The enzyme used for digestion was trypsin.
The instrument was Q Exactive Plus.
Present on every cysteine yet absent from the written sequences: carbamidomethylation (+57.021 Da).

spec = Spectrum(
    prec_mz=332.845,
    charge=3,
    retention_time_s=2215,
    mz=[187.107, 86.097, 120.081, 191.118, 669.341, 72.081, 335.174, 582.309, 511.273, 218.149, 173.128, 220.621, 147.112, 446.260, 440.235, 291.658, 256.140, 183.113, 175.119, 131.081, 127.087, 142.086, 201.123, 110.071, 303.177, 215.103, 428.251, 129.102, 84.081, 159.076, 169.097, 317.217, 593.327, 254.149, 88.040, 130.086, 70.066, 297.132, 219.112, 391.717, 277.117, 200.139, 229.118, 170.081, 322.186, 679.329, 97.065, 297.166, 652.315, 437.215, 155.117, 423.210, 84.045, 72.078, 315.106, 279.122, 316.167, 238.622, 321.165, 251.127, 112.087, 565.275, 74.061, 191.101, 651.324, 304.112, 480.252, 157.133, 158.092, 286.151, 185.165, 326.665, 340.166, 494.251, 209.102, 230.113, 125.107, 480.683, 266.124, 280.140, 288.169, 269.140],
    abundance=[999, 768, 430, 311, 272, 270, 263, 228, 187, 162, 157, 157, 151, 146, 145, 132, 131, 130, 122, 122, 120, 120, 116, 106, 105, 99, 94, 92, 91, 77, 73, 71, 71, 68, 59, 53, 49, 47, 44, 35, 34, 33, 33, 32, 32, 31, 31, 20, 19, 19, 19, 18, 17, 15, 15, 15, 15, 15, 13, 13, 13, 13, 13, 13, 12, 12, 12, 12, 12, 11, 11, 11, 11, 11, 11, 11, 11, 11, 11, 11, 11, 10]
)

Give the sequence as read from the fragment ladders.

The precursor appears at m/z 332.845 with charge 3+; its neutral mass is 995.513 Da.

y series, C-terminal end first, starting from the mass of water plus a proton (19.018):
y1 175.119: +156.101 = R
y2 303.177: +128.058 = Q
y3 440.235: +137.058 = H
y4 511.273: +71.038 = A
y5 582.309: +71.036 = A
y6 669.341: +87.032 = S
What remains between the final y ion and the whole peptide (MH+)? 327.18 = a gap that this step does not resolve

Sequence with mass gaps: <gap 327.18>SAAHQR.

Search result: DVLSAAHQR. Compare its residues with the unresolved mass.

DVL weighs 327.179, for the gap of 327.18.
Whole peptide: calculated 995.515 Da, measured 995.513.

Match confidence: secure, 99%
Peak labels:
72.081,immonium V
84.045,immonium Q-NH3
86.097,immonium L/I
88.040,a1
110.071,immonium H
112.087,immonium R-NH3
131.081,internal SA-CO
158.092,y1-NH3
159.076,internal SA
173.128,internal LS-CO
175.119,y1
183.113,internal LS-H2O
187.107,a2
201.123,internal LS
209.102,internal AH
215.103,b2
220.621,y3 2+
230.113,internal SAA
256.140,y4 2+
266.124,internal HQ
280.140,internal AAH
286.151,y2-NH3
291.658,y5 2+
303.177,y2
335.174,y6 2+
391.717,y7 2+
423.210,y3-NH3
440.235,y3
494.251,y4-NH3
511.273,y4
582.309,y5
651.324,y6-H2O
652.315,y6-NH3
669.341,y6